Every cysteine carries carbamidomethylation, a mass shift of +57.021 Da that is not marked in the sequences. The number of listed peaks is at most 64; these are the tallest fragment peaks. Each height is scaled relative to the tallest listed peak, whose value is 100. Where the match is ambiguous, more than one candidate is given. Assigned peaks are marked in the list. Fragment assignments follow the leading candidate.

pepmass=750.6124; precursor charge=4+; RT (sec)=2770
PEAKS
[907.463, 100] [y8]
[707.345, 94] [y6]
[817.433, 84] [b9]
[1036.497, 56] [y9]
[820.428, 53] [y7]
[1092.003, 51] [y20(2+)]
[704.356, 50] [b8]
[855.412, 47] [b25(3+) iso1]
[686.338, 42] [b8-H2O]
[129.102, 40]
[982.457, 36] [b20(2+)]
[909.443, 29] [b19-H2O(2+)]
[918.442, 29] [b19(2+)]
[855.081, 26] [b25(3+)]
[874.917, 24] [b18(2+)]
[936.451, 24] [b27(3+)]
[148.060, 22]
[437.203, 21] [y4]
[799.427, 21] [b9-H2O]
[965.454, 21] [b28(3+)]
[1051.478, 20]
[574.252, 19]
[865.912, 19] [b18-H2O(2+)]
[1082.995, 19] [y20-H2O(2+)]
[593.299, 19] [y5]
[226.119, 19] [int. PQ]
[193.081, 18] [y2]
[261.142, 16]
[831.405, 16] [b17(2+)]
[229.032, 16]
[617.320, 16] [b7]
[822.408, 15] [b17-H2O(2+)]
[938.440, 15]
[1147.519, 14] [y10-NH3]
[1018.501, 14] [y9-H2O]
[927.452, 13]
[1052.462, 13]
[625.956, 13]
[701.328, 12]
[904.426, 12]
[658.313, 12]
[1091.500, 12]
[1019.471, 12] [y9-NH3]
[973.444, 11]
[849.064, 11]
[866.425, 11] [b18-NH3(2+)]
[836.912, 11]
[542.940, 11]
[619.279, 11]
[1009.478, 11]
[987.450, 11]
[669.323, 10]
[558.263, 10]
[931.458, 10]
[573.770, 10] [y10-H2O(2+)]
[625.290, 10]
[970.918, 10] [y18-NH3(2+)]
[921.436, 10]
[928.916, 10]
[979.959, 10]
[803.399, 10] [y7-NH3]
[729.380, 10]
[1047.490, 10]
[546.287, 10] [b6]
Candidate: KSSGSVASLPQSDRSSSSSQESLNRPFSS
Confidence: 99%
Mods: none | Chemical formula: C121H199N39O50 | Calculated mass: 2998.4228 Da | Precursor error: -0.8 ppm | Cleavages seen: 15 of 28 | Protein's organism: Homo sapiens

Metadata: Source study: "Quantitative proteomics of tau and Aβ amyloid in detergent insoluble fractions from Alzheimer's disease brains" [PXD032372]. Material from Homo sapiens was analysed. Sample details: material: frontal cortex; clinical group: Alzheimer's disease. Enzymatic digestion was performed using Lys-N. Which instrument and fragmentation? Orbitrap Eclipse and HCD.